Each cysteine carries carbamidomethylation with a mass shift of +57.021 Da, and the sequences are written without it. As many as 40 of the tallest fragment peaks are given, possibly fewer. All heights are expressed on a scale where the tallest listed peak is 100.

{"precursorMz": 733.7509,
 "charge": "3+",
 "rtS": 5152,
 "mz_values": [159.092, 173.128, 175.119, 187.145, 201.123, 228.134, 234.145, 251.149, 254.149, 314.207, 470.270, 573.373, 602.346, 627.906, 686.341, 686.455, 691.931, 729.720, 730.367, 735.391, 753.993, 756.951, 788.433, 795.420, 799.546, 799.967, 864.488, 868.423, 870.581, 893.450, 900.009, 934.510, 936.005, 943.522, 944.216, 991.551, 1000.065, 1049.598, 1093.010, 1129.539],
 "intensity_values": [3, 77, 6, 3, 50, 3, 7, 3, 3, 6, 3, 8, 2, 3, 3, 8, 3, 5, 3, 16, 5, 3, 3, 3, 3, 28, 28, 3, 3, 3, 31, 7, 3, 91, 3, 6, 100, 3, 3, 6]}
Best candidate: TVLSAESEELNRALILTLAR
P(correct): 99%
Other possibilities: none
Elemental formula: C95H167N27O32
Monoisotopic mass: 2198.2270 Da
Precursor mass error: +1.7 ppm
Bonds covered: 12 of 19
Protein match: Mediator of RNA polymerase II transcription subunit 23 (MED23, Q9ULK4)
Location: 674-693
Species: Homo sapiens
Order not fixed by the main ion series: S7-E8, E9-R12, L16-A19
Peak identities: 175.119 y1 +R, 573.373 y5, 686.455 y6 +I, 799.546 y7 +L, 870.581 y8 +A, 691.931 y12^2, 799.967 y14^2 +SE, 864.488 y15^2 +E, 900.009 y16^2 +A, 943.522 y17^2 +S, 1000.065 y18^2 +L, 1049.598 y19^2 +V, 201.123 b2 +TV, 314.207 b3 +L, 934.510 y17-H2O^2, 991.551 y18-NH3^2, 173.128 a2, 228.134 internal LN

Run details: The sample was obtained from Homo sapiens. Sample conditions: strain: U2OS; treatment: hydroxyurea; time: 24 h; extract: His10-SUMO-2 conjugate purification (denaturing). The digesting enzyme was trypsin. The spectra were recorded with HCD fragmentation.